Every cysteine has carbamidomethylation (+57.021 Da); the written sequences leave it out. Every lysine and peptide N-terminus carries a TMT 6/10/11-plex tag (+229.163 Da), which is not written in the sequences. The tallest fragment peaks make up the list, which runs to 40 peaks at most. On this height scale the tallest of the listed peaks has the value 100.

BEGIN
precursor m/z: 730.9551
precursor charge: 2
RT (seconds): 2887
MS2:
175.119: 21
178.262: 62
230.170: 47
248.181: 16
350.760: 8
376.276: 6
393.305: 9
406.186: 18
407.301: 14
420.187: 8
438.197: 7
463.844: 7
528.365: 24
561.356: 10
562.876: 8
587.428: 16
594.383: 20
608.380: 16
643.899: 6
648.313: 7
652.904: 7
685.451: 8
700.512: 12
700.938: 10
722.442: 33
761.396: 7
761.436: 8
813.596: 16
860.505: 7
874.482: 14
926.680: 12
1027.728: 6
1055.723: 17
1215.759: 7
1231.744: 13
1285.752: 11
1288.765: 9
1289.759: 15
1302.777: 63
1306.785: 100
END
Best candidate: KLILECAR 0.99
Mods: only the fixed ones
Monoisotopic mass: 1459.8951 Da
Backbone bonds with an ion: 7 of 7
Source protein: Transketolase (Tkt, G3GUU5)
Taxon: Cricetulus griseus
Order not shown by the fragments: none
Fragment assignments: y1+ at 175.12, tag ion at 230.17, y3+ at 406.19, b4++ at 463.84, b5++ at 528.37, b1+ at 587.43, b6++ at 608.38, b7++ at 643.90, y5+ at 648.31, b2+ at 700.51, parent-NH3++ at 722.44, y6+ at 761.40, b3+ at 813.60, y7+ at 874.48, b4+ at 926.68, a5+ at 1027.73, b5+ at 1055.72, b6+ at 1215.76

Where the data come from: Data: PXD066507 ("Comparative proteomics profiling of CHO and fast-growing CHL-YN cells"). The sample was obtained from Cricetulus griseus. RIPA lysis, DTT/iodoacetamide, SP3 cleanup, on-bead trypsin digestion, TMT10plex labelling, pooling, basic reversed-phase fractionation into 24 fractions; nanoLC C18 90 min gradient, Orbitrap Fusion Lumos, data-dependent top-15 HCD MS2. For digestion, trypsin was used. Fragmentation was carried out by HCD, with Orbitrap Fusion Lumos as the instrument.